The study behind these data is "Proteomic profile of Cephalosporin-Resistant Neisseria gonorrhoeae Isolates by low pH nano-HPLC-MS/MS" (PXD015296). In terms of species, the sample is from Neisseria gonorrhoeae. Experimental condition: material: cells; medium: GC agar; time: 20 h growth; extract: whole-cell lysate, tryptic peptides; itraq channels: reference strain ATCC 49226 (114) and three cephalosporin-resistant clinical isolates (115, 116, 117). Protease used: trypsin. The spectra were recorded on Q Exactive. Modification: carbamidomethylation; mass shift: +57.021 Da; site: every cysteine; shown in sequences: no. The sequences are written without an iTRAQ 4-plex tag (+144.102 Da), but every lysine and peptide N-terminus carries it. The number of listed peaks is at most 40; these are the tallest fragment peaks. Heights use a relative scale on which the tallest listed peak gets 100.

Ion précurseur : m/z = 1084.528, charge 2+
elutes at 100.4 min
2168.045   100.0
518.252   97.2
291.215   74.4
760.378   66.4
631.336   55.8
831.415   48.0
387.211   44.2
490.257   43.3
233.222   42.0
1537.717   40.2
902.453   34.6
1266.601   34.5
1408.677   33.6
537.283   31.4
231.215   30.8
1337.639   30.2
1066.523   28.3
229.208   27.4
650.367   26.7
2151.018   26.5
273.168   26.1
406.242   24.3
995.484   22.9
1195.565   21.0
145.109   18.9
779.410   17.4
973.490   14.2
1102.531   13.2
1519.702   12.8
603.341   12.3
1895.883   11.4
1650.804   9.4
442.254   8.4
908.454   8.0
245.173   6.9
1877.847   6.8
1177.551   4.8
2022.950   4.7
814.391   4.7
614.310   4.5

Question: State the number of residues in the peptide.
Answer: 17 residues.

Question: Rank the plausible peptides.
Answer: QNMIEAAAEASEELMDK
Confidence: firm, 99%

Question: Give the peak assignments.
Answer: prec 2168.045, b3 518.252, y1 291.215, b5 760.378, b4 631.336, b6 831.415, b2 387.211, a3 490.257, y13 1537.717, b7 902.453, y10 1266.601, y12 1408.677, y3 537.283, y11 1337.639, y8 1066.523, y4 650.367, b1 273.168, y2 406.242, y7 995.484, y9 1195.565, whole tag 145.109, y5 779.410, b8 973.490, b9 1102.531, y13-H2O 1519.702, a4 603.341, y16 1895.883, y14 1650.804, y6 908.454, a1 245.173, b16 1877.847, y9-H2O 1177.551, b6-NH3 814.391, b4-NH3 614.310

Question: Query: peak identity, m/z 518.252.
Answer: At m/z 518.252: b3, corresponding to the first 3 residues (QNM), charge 1+.